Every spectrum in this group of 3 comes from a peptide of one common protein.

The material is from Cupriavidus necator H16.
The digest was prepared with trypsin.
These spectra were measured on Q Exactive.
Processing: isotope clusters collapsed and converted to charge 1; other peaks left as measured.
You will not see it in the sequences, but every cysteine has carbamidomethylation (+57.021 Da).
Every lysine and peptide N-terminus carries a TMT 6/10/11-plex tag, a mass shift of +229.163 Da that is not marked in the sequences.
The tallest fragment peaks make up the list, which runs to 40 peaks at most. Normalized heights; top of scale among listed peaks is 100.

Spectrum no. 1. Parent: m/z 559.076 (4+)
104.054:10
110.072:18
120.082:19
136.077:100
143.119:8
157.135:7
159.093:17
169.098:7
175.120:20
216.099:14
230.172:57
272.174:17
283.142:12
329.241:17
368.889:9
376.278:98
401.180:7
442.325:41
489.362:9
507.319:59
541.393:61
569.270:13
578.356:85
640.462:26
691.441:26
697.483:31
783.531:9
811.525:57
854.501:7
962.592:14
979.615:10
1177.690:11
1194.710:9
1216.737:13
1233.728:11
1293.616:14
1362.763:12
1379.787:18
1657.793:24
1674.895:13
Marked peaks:
y1 +K	376.278
y2 +M	507.319
y3 +A	578.356
y4 +I	691.441
y5 +Y	854.501
b1 +V	329.241
b2 +L	442.325
b3 +V	541.393
b4 +V	640.462
b5 +G	697.483
b6 +N	811.525
b8 +PA	979.615
b10 +NT	1194.710
b12 +NA	1379.787
y14-H2O	1674.895
b8-NH3	962.592
b10-NH3	1177.690
b12-NH3	1362.763
a6	783.531
internal PA	169.098
internal NT	216.099
internal NPA	283.142
internal ANTN	401.180
internal PANTNA	569.270
immonium M	104.054
immonium Y	136.077
cleaved tag	230.172
Peptide: VLVVGNPANTNAYIAMK, probability 99%

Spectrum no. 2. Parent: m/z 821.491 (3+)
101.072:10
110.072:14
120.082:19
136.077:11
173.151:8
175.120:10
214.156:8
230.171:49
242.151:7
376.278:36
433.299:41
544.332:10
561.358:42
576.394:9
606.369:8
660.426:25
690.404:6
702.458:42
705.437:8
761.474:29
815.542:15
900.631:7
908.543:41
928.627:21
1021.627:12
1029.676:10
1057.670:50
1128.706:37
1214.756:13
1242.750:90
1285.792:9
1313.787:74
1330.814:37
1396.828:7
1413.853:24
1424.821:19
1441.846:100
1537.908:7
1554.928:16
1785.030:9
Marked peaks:
y1 +K	376.278
y2 +G	433.299
y3 +Q	561.358
y4 +V	660.426
y5 +T	761.474
y6 +F	908.543
y7 +I	1021.627
b2 +KD	702.458
b3 +L	815.542
b4 +L	928.627
b5 +E	1057.670
b6 +A	1128.706
b7 +N	1242.750
b8 +A	1313.787
b9 +Q	1441.846
b10 +I	1554.928
y3-NH3	544.332
b9-NH3	1424.821
b10-NH3	1537.908
b12-H2O	1785.030
a4	900.631
a5	1029.676
a7	1214.756
a8	1285.792
a9	1413.853
internal QI-CO	214.156
internal QI	242.151
immonium Q	101.072
immonium F	120.082
cleaved tag	230.171
Peptide: KDLLEANAQIFTVQGK, probability 99%

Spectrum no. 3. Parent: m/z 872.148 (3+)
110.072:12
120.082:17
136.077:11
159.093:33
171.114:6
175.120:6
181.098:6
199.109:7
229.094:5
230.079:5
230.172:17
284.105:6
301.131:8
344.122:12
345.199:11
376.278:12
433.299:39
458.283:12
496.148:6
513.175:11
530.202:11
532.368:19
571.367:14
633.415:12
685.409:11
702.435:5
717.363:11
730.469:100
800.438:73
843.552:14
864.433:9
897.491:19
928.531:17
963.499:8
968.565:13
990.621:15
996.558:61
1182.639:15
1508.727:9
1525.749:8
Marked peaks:
y1 +K	376.278
y2 +G	433.299
y3 +V	532.368
y4 +T	633.415
y5 +P	730.469
y6 +L	843.552
y7 +F	990.621
b1 +D	345.199
b2 +L	458.283
b3 +I	571.367
b4 +N	685.409
b5 +D	800.438
b6 +P	897.491
b7 +V	996.558
b8 +W	1182.639
b11 +NND	1525.749
b11-NH3	1508.727
a7	968.565
internal PT-CO	171.114
internal PT-H2O	181.098
internal PT	199.109
internal NN	229.094
internal ND	230.079
internal WN	301.131
internal NND	344.122
internal WNND	530.202
immonium F	120.082
immonium W	159.093
cleaved tag	230.172
Peptide: DLINDPVWNNDVFLPTVGK, probability 99%

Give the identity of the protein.
Malate dehydrogenase (mdh, Q0K8F5).

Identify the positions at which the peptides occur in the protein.
KDLLEANAQIFTVQGK (100-115), VLVVGNPANTNAYIAMK (127-143), DLINDPVWNNDVFLPTVGK (208-226).

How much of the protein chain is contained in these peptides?
Sequence coverage is 16% (52 of 327 residues).